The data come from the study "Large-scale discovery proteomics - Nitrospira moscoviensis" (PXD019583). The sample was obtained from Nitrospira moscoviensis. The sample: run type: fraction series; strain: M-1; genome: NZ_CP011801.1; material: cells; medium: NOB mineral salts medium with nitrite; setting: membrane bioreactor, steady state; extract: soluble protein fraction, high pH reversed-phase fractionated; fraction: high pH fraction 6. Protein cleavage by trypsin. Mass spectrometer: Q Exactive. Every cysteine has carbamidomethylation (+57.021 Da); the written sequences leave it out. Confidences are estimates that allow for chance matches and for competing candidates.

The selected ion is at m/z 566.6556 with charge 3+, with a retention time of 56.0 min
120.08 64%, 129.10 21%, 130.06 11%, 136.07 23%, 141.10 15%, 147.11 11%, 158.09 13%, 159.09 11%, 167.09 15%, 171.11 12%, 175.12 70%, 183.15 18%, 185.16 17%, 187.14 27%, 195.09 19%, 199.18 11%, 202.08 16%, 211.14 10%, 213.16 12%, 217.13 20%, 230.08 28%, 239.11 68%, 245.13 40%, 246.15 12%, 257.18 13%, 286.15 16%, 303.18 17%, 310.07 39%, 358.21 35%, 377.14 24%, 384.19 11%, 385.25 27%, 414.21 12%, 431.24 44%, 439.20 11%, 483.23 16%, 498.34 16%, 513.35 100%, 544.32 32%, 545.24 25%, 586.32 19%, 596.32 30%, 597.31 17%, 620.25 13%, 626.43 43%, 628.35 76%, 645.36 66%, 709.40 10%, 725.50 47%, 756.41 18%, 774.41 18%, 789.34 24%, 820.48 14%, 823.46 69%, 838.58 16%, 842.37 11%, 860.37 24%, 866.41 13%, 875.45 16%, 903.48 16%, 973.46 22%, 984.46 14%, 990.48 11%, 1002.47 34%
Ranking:
- APSESGPYAIVIPIRK (0.90)
Modifications: none
Formula: C78H128N20O22
Mass error: -3.7 ppm
Source protein: Chlorite dismutase (cld1, A0A0K2GA28)
Species: Nitrospira moscoviensis
Precursor neutral mass: 1696.945 Da
Annotated peaks: 129.10 (y1-H2O) | 136.07 (imm Y) | 141.10 (a2) | 147.11 (y1) | 257.18 (y4^2+) | 513.35 (y4) | 626.43 (y5) | 725.50 (y6) | 789.34 (b8) | 838.58 (y7) | 842.37 (b9-H2O) | 860.37 (b9) | 973.46 (b10)
Probably co-isolated: THPFLIDTETLQQR (3+, m/z 566.96): 175.12 (y1) | 239.11 (b2) | 303.18 (y2) | 431.24 (y3) | 483.23 (b4) | 544.32 (y4) | 596.32 (b5) | 645.36 (y5) | 709.40 (b6) | 774.41 (y6) | 875.45 (y7) | 990.48 (y8)